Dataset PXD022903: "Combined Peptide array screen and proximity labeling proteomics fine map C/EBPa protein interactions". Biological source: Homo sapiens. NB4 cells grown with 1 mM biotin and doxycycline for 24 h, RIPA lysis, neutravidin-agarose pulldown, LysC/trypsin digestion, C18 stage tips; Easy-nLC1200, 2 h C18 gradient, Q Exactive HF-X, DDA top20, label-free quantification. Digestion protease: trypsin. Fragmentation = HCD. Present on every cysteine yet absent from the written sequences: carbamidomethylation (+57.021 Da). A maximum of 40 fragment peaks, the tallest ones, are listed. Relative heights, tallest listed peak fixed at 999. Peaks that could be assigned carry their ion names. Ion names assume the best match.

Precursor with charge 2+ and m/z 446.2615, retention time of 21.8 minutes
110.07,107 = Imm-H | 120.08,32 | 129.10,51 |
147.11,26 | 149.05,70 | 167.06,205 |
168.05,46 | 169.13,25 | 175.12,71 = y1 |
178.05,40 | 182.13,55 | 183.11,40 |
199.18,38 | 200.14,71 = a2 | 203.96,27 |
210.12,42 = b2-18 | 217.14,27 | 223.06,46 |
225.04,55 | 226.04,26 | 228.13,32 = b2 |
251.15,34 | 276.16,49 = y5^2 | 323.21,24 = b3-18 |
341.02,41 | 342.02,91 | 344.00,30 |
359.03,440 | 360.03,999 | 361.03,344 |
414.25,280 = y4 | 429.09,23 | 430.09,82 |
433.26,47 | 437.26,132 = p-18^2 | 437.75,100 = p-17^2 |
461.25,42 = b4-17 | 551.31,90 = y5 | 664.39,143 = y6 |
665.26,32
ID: QVLHPAAR
P(correct): 0.98
Other contenders: n/a
Modified residues: none | Error: -0.2 ppm | Share of listed intensity explained: 28% | Bonds covered: 4 of 7 | Protein match: T-complex protein 1 subunit delta (CCT4, P50991) | Protein positions: 82-89 | Protein's organism: Homo sapiens | Measured neutral mass: 890.508 Da